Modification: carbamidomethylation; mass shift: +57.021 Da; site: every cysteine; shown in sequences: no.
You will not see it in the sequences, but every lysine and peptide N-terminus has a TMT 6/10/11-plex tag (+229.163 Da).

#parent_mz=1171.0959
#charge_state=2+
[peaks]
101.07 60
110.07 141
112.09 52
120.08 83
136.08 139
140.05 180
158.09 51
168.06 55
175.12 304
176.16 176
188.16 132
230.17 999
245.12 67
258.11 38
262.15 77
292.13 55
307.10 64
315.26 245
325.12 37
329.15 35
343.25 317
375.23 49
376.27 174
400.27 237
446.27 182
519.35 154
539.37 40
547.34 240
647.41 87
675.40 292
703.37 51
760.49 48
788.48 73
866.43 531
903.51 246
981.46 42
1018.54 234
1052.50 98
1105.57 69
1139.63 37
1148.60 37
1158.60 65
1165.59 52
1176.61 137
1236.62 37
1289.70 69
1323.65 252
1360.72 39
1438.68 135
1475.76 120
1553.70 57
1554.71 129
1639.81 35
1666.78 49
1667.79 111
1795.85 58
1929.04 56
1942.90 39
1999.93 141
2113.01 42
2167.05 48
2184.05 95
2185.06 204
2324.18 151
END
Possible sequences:
1) LGFQLDDSAIADYQEALSR	0.99
Modifications: only the fixed ones | Matched intensity: 74% | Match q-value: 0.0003 | From protein: Amidase domain-containing protein (NEMVEDRAFT_v1g96904, A7RXI7) | Residues: 24-42 | Protein's organism: Nematostella vectensis | Residues whose order the peaks leave open: Q14-E15
Peak assignments:
| m/z | ion |
|---|---|
| 101.07 | imm(Q) |
| 112.09 | imm(R-NH3) |
| 120.08 | imm(F) |
| 136.08 | imm(Y) |
| 158.09 | y1-NH3 |
| 175.12 | y1 |
| 230.17 | whole tag |
| 245.12 | y2-NH3 |
| 258.11 | QE internal |
| 262.15 | y2 |
| 292.13 | YQ internal |
| 315.26 | a1 |
| 329.15 | QEA internal |
| 343.25 | b1 |
| 375.23 | y3 |
| 400.27 | b2 |
| 446.27 | y4 |
| 519.35 | a3 |
| 547.34 | b3 |
| 647.41 | a4 |
| 675.40 | b4 |
| 703.37 | y6 |
| 760.49 | a5 |
| 788.48 | b5 |
| 866.43 | y7 |
| 903.51 | b6 |
| 981.46 | y8 |
| 1018.54 | b7 |
| 1052.50 | y9 |
| 1105.57 | b8 |
| 1158.60 | b9-H2O |
| 1165.59 | y10 |
| 1176.61 | b9 |
| 1236.62 | y11 |
| 1289.70 | b10 |
| 1323.65 | y12 |
| 1360.72 | b11 |
| 1438.68 | y13 |
| 1475.76 | b12 |
| 1553.70 | y14 |
| 1666.78 | y15 |

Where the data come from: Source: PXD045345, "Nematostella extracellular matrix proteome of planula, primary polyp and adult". Sample source (organism): Nematostella vectensis. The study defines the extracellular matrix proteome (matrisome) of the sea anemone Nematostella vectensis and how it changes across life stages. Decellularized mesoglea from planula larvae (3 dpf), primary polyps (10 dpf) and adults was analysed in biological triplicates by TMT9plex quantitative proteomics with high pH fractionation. Recorded for this sample: material: decellularized mesoglea (extracellular matrix). The proteins had been digested by trypsin. Analysis was carried out on Q Exactive.